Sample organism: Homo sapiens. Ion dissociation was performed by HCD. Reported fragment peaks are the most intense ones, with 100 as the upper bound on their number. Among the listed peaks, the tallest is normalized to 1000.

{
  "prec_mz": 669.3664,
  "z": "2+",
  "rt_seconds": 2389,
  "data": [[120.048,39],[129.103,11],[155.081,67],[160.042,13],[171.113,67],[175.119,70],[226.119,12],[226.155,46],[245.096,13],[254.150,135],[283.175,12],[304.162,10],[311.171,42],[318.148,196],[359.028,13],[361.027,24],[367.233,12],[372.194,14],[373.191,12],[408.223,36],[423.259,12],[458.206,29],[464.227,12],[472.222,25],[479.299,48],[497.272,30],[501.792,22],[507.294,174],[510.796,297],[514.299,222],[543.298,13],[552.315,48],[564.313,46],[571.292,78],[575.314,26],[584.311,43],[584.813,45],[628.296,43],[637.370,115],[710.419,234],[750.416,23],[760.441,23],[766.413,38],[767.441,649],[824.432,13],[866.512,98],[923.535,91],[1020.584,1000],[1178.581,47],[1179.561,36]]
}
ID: LGM[+15.9949]PGVGPVPLER (confidence 0.99)
Formula: C59H100N16O17S | Theoretical neutral mass: 1336.7173 Da | Bonds covered: 9 of 12 | From protein: Cleavage stimulation factor subunit 2 tau variant (CSTF2T, Q9H0L4) | Protein positions: 290-302 | Measured neutral mass: 1336.718 Da | Residues the ladder does not order: L1-G2, P8-V9, P10-L11
Fragment matches:
175.119 y1
304.162 y2
514.299 y4
710.419 y6
767.441 y7
866.512 y8
923.535 y9
1020.584 y10
510.796 y10++
584.311 y11++
171.113 b2
318.148 b3
472.222 b5
571.292 b6
824.432 b9
497.272 y4-NH3
750.416 y7-NH3
501.792 y10-H2O++
552.315 y11-CH4SO++
575.314 y11-H2O++
254.150 b3-CH4SO
408.223 b5-CH4SO
507.294 b6-CH4SO
564.313 b7-CH4SO
543.298 a6
637.370 precursor-CH4SO++
155.081 internal PG
245.096 internal M[+15.9949]P
311.171 internal PGVG
584.813 y11++ M+1